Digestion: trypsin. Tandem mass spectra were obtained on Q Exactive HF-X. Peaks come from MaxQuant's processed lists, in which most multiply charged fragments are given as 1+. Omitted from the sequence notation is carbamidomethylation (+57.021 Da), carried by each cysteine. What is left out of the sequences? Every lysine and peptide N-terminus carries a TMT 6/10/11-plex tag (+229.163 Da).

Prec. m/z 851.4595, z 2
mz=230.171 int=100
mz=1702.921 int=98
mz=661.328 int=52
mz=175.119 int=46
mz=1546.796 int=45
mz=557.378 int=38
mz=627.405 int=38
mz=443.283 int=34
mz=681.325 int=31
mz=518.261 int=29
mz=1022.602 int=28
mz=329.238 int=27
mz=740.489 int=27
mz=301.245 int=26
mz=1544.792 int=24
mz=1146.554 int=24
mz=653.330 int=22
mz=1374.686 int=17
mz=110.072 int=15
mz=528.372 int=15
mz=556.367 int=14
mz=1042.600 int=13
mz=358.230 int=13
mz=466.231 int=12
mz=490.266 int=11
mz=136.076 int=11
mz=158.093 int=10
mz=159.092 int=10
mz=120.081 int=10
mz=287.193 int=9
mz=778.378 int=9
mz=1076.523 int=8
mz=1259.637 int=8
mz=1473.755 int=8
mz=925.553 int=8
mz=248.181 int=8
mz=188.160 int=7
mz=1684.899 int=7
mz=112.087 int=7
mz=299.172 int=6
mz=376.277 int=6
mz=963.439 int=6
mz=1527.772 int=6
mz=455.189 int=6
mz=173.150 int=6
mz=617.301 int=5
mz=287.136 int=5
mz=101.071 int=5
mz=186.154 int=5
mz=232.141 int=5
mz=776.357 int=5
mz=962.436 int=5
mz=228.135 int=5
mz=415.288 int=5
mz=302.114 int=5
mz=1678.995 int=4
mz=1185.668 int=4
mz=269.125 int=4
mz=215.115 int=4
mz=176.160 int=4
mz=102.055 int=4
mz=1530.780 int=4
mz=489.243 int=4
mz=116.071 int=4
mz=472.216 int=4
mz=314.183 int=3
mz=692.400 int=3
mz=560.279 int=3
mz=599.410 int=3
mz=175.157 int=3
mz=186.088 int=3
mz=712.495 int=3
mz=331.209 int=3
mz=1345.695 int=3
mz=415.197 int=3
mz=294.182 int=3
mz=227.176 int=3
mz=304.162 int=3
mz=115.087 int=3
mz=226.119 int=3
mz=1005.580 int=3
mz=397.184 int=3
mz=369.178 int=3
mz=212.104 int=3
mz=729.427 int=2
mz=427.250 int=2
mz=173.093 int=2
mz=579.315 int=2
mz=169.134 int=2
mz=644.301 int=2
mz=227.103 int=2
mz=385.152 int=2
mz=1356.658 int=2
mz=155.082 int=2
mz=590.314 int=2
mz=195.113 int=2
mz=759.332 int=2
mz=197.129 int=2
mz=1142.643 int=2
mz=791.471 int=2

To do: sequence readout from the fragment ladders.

Precursor at m/z 851.4595 and 2+, hence neutral mass 1700.904 Da.

y ladder, read from the C-terminal end, beginning with water plus a proton (19.018):
y1 175.119: +156.101 = R
y2 304.162: +129.043 = E
y4 489.243: +185.081 = a gap consistent with A + N, or G + Q
y5 560.279: +71.036 = A
y6 661.328: +101.049 = T
y7 776.357: +115.029 = D
y8 962.436: +186.079 = W
y10 1146.554: +184.118 = a gap consistent with A + L/I
y11 1259.637: +113.083 = L/I
Intact peptide (MH+) less the final y ion: 442.27 = a gap consistent with G + R, or N + V, after taking off the terminal +229.16

b series read N-terminus first; origin at a proton (1.007):
b1 329.238: +328.231 = V with the terminal +229.16
b2 443.283: +114.045 = N
b3 556.367: +113.084 = L/I
b4 627.405: +71.038 = A
b5 740.489: +113.084 = L/I
b? 1142.643: +402.154 = a gap of unknown composition

Result: VNLALWDTA[gap 185.081]ER, incomplete where a mass is shown. L = Leu or Ile.

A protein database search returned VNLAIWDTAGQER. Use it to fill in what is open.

GQ accounts for the 185.081 gap (calc. 185.080).
The peptide's calculated mass is 1700.905 Da.

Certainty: high, 99%
Peak labels:
101.071  immonium Q
102.055  immonium E
112.087  immonium R-NH3
158.093  y1-NH3
159.092  immonium W
175.119  y1
230.171  intact tag
287.136  y2-NH3
299.172  int(NLA)
301.245  a1
304.162  y2
329.238  b1
415.197  y3-NH3
415.288  a2
443.283  b2
472.216  y4-NH3
489.243  y4
528.372  a3
556.367  b3
560.279  y5
599.410  a4
627.405  b4
644.301  y6-NH3
661.328  y6
712.495  a5
740.489  b5
759.332  y7-NH3
776.357  y7
962.436  y8
963.439  y8 M+1
1142.643  b8
1146.554  y10
1259.637  y11
1356.658  y12-NH3